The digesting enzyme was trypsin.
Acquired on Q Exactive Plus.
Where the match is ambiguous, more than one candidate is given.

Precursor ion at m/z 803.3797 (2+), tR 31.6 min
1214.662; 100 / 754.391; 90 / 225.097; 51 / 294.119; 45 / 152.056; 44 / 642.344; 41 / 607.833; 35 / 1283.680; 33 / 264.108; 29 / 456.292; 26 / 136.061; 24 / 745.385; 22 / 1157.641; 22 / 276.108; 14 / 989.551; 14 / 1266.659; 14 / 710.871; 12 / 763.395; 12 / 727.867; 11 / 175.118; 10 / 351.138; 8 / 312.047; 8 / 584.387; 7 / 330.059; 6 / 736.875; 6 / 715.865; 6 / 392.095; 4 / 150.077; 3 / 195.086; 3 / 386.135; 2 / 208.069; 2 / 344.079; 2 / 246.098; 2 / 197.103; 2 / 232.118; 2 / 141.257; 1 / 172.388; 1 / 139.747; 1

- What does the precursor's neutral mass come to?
  The neutral mass is 1604.745 Da, from (m/z − 1.00728) × 2.

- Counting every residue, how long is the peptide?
  The peptide is 15 residues long.

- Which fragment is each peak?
  175.12,y1
197.10,a2
225.10,b2
294.12,b3-H3PO4
351.14,b4-H3PO4
392.10,b3
456.29,y4
584.39,y5
607.83,y12++
642.34,y13-H3PO4++
710.87,y14-H3PO4++
754.39,parent-H3PO4++
989.55,y9
1157.64,y11
1214.66,y12
1283.68,y13-H3PO4

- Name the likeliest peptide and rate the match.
  SHS[+79.9663]GPAGSFNKPAIR (0.99)

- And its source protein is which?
  ERBB receptor feedback inhibitor 1 (ERRFI1, Q9UJM3), residues 249 to 263.

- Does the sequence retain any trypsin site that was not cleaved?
  The peptide contains none.

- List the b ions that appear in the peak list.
  b2 and b3.